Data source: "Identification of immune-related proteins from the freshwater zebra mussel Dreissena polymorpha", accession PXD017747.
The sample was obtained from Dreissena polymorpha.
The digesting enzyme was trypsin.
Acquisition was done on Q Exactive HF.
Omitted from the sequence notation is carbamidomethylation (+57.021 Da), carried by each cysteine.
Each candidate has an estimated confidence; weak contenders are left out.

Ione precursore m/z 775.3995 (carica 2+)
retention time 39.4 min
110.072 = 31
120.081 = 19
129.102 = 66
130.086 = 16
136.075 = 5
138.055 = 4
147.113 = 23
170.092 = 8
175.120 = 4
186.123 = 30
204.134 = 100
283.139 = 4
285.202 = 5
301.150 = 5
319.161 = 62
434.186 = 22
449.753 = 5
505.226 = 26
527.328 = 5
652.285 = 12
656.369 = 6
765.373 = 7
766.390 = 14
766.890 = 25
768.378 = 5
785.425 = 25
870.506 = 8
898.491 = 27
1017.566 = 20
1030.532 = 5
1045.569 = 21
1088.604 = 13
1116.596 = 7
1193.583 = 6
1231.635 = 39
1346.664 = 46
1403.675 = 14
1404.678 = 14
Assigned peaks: [(120.081, "immonium F"), (129.102, "y1-18"), (130.086, "y1-17"), (147.113, "y1"), (186.123, "y2-18"), (204.134, "y2"), (285.202, "b2"), (301.150, "y3-18"), (319.161, "y3"), (434.186, "y4"), (449.753, "b7^2"), (505.226, "y5"), (527.328, "b4"), (652.285, "y6"), (656.369, "b5"), (765.373, "y7"), (766.390, "precursor-18^2"), (766.890, "precursor-17^2"), (768.378, "b6-17"), (785.425, "b6"), (870.506, "a7"), (898.491, "b7"), (1017.566, "a8"), (1045.569, "b8"), (1088.604, "a9"), (1116.596, "b9"), (1231.635, "b10"), (1346.664, "b11"), (1403.675, "b12"), (1404.678, "y12-17")]
Putative peptide: KRIEEELFADDGK (confidence 0.99)
Chemical formula: C67H108N18O24; Calculated mass: 1548.7784 Da; Species: Dreissena polymorpha; Observed mass: 1548.784 Da; Stretches of unproven order: K1-R2, I3-E4